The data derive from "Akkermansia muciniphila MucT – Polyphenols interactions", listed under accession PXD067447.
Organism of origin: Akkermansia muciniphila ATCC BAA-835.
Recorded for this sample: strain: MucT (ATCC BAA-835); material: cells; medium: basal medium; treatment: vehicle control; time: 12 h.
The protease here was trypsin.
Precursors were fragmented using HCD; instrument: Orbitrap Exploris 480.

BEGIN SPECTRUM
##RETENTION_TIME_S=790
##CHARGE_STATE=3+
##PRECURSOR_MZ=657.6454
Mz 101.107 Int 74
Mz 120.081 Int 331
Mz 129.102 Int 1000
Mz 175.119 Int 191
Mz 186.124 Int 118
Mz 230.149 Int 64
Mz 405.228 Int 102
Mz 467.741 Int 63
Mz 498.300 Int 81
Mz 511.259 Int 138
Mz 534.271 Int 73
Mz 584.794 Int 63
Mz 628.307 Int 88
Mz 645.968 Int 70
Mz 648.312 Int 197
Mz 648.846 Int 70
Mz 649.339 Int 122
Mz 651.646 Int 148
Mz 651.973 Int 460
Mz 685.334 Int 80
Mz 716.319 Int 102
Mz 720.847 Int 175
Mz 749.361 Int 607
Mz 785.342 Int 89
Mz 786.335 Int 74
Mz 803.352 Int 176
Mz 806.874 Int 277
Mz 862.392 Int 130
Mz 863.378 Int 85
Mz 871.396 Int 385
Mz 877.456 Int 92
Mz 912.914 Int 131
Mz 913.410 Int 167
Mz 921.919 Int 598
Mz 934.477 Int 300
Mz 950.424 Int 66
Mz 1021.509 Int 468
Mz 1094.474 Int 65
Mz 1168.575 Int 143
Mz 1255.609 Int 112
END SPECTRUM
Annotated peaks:
ion	m/z
a1+	101.107
F immonium	120.081
y1+	175.119
internal GK	186.124
b2+	230.149
y3+	405.228
y8++	467.741
y9++	511.259
y4+	534.271
y10++	584.794
y11++	628.307
y5+	648.312
prec-H2O+++	651.646
prec-NH3+++	651.973
y12++	685.334
b7+	716.319
y13++	720.847
y6+	749.361
b8-H2O+	785.342
b8+	803.352
y15++	806.874
y16-H2O++	862.392
y16++	871.396
y7+	877.456
y17-H2O++	912.914
y17-NH3++	913.410
y17++	921.919
y8+	934.477
b9+	950.424
y9+	1021.509
b11+	1094.474
y10+	1168.575
y11+	1255.609
Likeliest peptide: KTEGDANSFSGKTNEMVR, 99%
Chemical formula: C80H131N25O31S; Theoretical neutral mass: 1969.9164 Da; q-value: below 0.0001; From protein: Cell division protein FtsA (ftsA, B2ULV3); Species: Akkermansia muciniphila; Order not shown by the fragments: G4-D5, M16-V17